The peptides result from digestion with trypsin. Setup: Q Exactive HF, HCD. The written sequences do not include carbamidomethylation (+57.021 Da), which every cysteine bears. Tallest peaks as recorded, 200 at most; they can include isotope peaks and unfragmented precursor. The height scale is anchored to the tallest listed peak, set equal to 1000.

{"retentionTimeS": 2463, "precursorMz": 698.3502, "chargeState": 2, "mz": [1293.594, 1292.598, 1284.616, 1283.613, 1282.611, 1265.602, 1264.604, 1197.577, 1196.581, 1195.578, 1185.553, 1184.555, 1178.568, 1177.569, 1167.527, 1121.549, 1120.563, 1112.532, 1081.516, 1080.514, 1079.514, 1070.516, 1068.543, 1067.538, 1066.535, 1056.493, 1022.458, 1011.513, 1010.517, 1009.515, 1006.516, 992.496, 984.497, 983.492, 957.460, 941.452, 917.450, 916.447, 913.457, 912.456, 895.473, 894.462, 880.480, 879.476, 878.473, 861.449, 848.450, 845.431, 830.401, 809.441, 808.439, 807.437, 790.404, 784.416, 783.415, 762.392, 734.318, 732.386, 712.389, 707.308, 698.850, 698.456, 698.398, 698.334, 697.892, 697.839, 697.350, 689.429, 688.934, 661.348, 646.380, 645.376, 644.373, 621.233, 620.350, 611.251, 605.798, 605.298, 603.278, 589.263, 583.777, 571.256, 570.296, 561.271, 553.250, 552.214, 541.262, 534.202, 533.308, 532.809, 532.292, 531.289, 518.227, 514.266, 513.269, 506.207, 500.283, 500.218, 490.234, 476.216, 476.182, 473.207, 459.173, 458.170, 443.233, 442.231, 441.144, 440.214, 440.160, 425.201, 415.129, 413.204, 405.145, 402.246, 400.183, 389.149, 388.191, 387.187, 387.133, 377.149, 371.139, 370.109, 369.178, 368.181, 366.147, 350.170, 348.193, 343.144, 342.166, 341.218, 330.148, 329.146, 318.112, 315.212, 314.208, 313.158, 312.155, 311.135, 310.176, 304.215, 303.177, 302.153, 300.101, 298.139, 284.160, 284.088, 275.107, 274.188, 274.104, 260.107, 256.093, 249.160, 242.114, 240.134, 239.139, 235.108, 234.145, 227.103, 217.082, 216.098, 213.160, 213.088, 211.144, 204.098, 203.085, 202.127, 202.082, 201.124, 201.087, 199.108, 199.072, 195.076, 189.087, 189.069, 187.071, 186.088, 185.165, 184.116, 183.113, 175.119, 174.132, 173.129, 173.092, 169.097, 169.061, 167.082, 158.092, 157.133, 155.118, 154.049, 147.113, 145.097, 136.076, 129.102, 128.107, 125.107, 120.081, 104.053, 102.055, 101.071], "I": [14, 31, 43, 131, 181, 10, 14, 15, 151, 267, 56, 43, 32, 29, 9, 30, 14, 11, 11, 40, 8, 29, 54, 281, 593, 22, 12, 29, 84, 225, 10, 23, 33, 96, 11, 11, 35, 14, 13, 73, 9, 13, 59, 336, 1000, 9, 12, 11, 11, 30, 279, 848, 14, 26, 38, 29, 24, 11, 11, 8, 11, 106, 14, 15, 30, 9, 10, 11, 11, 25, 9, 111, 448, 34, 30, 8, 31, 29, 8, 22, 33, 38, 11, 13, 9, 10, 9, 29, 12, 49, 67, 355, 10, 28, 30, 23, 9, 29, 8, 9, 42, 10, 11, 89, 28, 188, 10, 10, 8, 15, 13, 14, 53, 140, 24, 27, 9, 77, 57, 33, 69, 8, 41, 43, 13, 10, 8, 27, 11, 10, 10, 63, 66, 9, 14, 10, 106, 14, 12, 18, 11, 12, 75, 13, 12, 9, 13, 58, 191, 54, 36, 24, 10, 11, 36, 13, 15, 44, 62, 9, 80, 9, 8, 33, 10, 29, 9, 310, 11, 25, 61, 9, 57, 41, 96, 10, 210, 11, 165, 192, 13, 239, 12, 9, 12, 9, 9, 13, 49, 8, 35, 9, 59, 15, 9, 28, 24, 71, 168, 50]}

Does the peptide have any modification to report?
Modifications to report: none.

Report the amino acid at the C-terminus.
R, arginine.

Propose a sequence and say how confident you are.
LSEGMAYIEQVR
Confidence: very high, 99%

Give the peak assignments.
101.07  immonium Q
102.06  immonium E
104.05  immonium M
136.08  immonium Y
158.09  y1-NH3
169.06  int(EG-H2O)
173.13  a2
174.13  a2 M+1
175.12  y1
183.11  b2-H2O
184.12  b2-H2O M+1
187.07  int(EG)
189.07  int(GM)
189.09  int(SE-CO)
199.07  int(SE-H2O)
201.12  b2
202.13  b2 M+1
203.09  int(MA)
217.08  int(SE)
235.11  int(AY)
256.09  int(SEG-H2O)
260.11  int(GMA)
274.10  int(SEG)
274.19  y2
275.11  int(SEG) M+1
300.10  int(EGM-H2O)
312.16  b3-H2O
313.16  b3-H2O M+1
318.11  int(EGM)
348.19  int(AYI)
366.15  int(MAY)
369.18  b4-H2O
387.19  b4
388.19  b4 M+1
389.15  int(EGMA)
402.25  y3
405.15  int(SEGM)
490.23  a5
500.22  b5-H2O
514.27  y4-NH3
518.23  b5
531.29  y4
532.29  y4 M+1
561.27  a6
571.26  b6-H2O
589.26  b6
644.37  y5
645.38  y5 M+1
646.38  y5 M+2
734.32  b7-H2O
790.40  y6-NH3
807.44  y6
808.44  y6 M+1
809.44  y6 M+2
861.45  y7-NH3
878.47  y7
879.48  y7 M+1
880.48  y7 M+2
992.50  y8-NH3
1009.52  y8
1010.52  y8 M+1
1011.51  y8 M+2
1066.54  y9
1067.54  y9 M+1
1068.54  y9 M+2
1177.57  y10-H2O
1178.57  y10-H2O M+1
1195.58  y10
1196.58  y10 M+1
1197.58  y10 M+2
1264.60  y11-H2O
1265.60  y11-H2O M+1
1282.61  y11
1283.61  y11 M+1
1284.62  y11 M+2